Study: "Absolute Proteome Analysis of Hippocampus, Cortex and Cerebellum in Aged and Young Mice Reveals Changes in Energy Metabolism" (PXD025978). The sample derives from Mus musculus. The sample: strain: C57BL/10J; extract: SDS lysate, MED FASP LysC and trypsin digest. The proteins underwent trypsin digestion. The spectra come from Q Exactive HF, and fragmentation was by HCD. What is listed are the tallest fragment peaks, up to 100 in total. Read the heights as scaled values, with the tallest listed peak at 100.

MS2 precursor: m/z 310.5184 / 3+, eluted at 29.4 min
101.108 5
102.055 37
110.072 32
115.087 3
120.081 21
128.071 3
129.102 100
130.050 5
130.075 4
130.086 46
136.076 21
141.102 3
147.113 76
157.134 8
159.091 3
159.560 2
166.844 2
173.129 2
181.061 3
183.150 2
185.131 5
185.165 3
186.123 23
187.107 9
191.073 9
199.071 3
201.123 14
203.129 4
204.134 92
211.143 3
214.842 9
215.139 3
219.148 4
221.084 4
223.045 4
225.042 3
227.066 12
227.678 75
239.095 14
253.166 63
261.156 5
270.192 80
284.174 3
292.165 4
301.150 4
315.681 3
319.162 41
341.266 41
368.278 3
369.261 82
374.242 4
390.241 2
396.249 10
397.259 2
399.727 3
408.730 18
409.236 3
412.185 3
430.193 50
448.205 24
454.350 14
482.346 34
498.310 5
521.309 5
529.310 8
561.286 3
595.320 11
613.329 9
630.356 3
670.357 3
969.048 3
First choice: LRVLEDGK
ID confidence: 99%
Modifications: none; Chemical formula: C40H72N12O13; Monoisotopic mass: 928.5342 Da; Intensity explained: 70%; Bonds covered: 7 of 7; Source protein: Kinesin-like protein KIF2A (Kif2a, P28740); Residues: 383-390
Peak identities: imm(K) 101.108 | imm(E) 102.055 | y1-18 129.102 | y1-17 130.086 | y1 147.113 | b3(2+) 185.131 | y2-18 186.123 | y2-17 187.107 | y2 204.134 | b2-17 253.166 | b2 270.192 | y3-18 301.150 | y3 319.162 | a3 341.266 | b3 369.261 | y7-18(2+) 399.727 | y7(2+) 408.730 | y4-18 430.193 | y4 448.205 | a4 454.350 | b4 482.346 | y5 561.286